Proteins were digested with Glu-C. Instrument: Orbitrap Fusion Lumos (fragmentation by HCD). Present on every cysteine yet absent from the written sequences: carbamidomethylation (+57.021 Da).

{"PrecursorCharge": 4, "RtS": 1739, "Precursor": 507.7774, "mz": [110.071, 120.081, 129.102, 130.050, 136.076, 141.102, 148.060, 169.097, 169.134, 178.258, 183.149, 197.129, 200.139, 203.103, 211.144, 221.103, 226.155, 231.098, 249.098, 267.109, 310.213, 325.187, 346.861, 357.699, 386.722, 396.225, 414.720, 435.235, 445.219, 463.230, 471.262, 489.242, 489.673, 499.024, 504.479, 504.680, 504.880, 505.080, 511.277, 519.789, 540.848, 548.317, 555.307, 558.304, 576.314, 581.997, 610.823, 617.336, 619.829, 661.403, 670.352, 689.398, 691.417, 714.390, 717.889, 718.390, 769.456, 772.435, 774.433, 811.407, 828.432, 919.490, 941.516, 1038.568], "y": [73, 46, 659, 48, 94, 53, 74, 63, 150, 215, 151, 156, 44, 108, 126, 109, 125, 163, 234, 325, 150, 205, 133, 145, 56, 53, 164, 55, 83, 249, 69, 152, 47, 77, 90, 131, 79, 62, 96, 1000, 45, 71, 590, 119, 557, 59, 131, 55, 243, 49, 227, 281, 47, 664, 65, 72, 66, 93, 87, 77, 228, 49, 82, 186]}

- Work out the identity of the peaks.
  519.789 (y9^2+), 714.390 (y6), 555.307 (y10^2+), 576.314 (b5), 267.109 (b2), 689.398 (b6), 463.230 (b4), 619.829 (y11^2+), 249.098 (b2-H2O), 828.432 (y7), 670.352 (y12^2+), 325.187 (internal-PLN), 1038.568 (y9), 414.720 (y7^2+), 231.098 (internal-TE), 197.129 (internal-PV), 489.242 (y4), 183.149 (internal-PL-CO), 169.134 (internal-PV-CO), 310.213 (internal-PVL), 357.699 (y6^2+), 346.861 (y9^3+), 610.823 (y11-H2O^2+), 211.144 (internal-PL), 226.155 (internal-PK), 558.304 (b5-H2O), 203.103 (internal-TE-CO), 511.277 (y9-NH3^2+), 772.435 (b7-H2O), 774.433 (y14-H2O^2+), 445.219 (b4-H2O), 941.516 (y8), 811.407 (y7-NH3), 148.060 (y1), 110.071 (Imm-H), 718.390 (y13-H2O^2+ M+1), 548.317 (a5), 471.262 (y8^2+), 717.889 (y13-H2O^2+), 169.097 (internal-AP), 386.722 (b7-H2O^2+), 435.235 (a4), 617.336 (y5), 396.225 (internal-APLN), 141.102 (internal-AP-CO), 661.403 (a6), 919.490 (b8), 130.050 (y1-H2O), 200.139 (internal-KA)

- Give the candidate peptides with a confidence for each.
  EHPVLLTEAPLNPKANRE
Chance of being right: 0.99

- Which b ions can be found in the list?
  b2, b4, b5, b6 and b8.

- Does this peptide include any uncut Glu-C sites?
  Count: 2. Location: after E1 and E8.

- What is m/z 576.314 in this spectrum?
  Peak m/z 576.314 -> b5: the first 5 residues (EHPVL), charge 1+.

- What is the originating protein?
  Actin, cytoplasmic 2 (ACTG1, P63261), residues 100 to 117; number of other genes with the same peptide: 1.